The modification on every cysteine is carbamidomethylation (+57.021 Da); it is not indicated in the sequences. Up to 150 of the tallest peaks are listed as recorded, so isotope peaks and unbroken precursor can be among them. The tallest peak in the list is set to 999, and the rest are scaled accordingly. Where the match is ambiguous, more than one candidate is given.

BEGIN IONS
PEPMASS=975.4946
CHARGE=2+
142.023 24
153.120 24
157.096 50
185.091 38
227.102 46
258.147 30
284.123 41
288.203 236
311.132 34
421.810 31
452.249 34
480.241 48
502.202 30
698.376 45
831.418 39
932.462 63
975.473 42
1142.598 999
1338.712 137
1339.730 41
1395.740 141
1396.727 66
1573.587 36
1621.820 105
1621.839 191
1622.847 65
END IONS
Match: SGPSPEGPVPLTGEELDLR (strong)
Modifications: none
Chemical formula: C84H136N22O31
Explained intensity: 82%
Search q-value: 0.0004
From protein: GEM-interacting protein (GMIP, Q9P107)
Organism: Homo sapiens
Neutral mass: 1948.975 Da
Marked peaks:
ion	m/z
y10	1142.598
y2	288.203
y15	1621.839
y13	1395.740
y12	1338.712
y15 13C	1622.847
y8	932.462
internal PS-CO	157.096
internal PEGPV	480.241
internal PE	227.102
y13(2+)	698.376
internal PEG	284.123
y7	831.418
internal PS	185.091
b4-H2O	311.132

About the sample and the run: Organism(s): Homo sapiens. Recorded for this sample: strain: peripheral blood mononuclear cells; material: whole cell lysate; extract: affinity pull-down on immobilised UNC0965 (biotinylated UNC0638). Digested with trypsin. For these measurements the instrument was Q Exactive. Where isotope peaks gave a fragment's charge, it was converted to its singly charged m/z.